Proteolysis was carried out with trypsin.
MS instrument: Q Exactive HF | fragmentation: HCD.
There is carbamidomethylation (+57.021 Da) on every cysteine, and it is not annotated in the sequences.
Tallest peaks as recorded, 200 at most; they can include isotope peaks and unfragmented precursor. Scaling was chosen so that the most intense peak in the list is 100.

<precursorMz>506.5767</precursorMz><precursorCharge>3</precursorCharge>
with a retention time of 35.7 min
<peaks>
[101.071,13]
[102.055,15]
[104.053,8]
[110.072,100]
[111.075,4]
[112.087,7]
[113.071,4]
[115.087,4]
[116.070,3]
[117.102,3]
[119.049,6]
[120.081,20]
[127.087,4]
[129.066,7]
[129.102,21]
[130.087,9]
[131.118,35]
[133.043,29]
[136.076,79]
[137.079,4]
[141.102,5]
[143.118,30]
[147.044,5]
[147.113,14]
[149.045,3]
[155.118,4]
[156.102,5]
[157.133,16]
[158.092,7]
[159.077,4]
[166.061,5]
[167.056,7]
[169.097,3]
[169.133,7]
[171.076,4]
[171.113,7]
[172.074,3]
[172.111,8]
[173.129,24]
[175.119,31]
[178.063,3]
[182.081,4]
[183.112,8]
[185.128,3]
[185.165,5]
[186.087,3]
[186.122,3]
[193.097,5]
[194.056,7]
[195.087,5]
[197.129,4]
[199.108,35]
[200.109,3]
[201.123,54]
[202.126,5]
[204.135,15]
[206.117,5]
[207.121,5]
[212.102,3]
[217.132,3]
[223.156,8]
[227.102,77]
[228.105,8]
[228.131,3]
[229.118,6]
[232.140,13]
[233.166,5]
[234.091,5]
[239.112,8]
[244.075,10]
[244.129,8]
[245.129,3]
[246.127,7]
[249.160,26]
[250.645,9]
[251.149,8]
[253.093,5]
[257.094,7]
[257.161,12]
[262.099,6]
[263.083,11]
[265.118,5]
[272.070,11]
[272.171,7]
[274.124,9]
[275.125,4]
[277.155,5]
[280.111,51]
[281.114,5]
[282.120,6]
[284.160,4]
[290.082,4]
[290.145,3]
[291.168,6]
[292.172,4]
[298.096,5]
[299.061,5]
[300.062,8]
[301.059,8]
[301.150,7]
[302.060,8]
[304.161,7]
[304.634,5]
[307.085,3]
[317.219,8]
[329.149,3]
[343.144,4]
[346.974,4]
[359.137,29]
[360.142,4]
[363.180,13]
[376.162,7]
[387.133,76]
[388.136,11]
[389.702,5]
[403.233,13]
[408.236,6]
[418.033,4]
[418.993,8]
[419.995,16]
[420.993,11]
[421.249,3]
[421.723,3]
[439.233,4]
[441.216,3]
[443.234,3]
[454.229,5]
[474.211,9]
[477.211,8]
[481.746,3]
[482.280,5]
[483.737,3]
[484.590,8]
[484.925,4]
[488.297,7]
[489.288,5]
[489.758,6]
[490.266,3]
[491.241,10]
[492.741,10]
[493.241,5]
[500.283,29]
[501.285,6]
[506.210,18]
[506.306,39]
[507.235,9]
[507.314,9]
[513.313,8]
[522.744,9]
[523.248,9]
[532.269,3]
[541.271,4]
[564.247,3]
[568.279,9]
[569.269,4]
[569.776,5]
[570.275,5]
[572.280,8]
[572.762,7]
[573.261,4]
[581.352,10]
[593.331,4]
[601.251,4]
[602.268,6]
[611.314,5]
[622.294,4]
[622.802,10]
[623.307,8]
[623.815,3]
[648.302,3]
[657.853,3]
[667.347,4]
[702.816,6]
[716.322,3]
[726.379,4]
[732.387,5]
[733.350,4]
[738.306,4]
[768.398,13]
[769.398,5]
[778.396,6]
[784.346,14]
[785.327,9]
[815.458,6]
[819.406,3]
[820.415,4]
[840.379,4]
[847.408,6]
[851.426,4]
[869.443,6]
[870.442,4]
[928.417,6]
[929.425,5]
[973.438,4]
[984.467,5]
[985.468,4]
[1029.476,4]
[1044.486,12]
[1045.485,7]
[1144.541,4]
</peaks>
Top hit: LCTVAQRPDTHGY 0.75
Annotation:
110.072 → imm H
136.076 → imm Y
133.043 → imm C(cam)
101.071 → imm Q
1044.486 → y9
622.802 → y11++
522.744 → y9++
523.248 → y9++ isotope
274.124 → b2
572.280 → y10++
477.211 → y4
239.112 → y4++
623.307 → y11++ isotope
376.162 → y3
246.127 → a2
112.087 → imm R-NH3
1045.485 → y9 isotope
702.816 → y12++
137.079 → imm Y isotope
111.075 → imm H isotope
182.081 → y1
973.438 → y8
623.815 → y11++ 2nd isotope